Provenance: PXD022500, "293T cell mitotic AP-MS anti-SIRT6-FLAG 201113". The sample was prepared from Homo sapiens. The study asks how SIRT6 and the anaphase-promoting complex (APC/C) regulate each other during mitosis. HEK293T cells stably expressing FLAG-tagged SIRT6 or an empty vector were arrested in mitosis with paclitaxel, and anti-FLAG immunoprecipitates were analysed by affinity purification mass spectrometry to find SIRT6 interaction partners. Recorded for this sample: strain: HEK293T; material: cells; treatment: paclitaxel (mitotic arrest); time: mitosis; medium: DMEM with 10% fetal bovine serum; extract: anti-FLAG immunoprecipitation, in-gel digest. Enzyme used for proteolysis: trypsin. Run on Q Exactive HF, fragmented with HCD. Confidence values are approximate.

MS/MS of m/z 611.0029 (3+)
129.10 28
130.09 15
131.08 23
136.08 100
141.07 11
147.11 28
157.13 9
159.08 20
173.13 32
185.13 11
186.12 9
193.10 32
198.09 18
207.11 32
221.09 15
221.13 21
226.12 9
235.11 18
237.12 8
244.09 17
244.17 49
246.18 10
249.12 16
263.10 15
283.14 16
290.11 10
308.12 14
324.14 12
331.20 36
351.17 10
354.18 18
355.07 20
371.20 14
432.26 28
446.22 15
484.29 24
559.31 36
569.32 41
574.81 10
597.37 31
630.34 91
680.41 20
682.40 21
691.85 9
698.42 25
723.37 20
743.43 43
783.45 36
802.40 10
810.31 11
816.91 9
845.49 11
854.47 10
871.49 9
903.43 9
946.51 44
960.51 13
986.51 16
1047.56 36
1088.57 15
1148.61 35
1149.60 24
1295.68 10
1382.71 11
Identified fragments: {"147.11": "y1 +K", "244.17": "y2 +P", "331.20": "y3 +S", "446.22": "y4 +D", "559.31": "y5 +L", "630.34": "y6 +A", "743.43": "y7 +L", "871.49": "y8 +Q", "986.51": "y9 +D", "371.20": "b4", "484.29": "b5 +I", "597.37": "b6 +L", "698.42": "b7 +T", "845.49": "b8 +F", "960.51": "b9 +D", "1088.57": "b10 +Q", "129.10": "y1-H2O", "130.09": "y1-NH3", "854.47": "y8-NH3", "354.18": "b4-NH3", "680.41": "b7-H2O"}
Best match: AGGK[+57.0215]ILTFDQLALDSPK (confidence 35%); else [+57.0215]-AGGKILTFDQLALDSPK (confidence 30%)
Positional isomers that this scan does not fully resolve.
Neutral mass: 1829.987 Da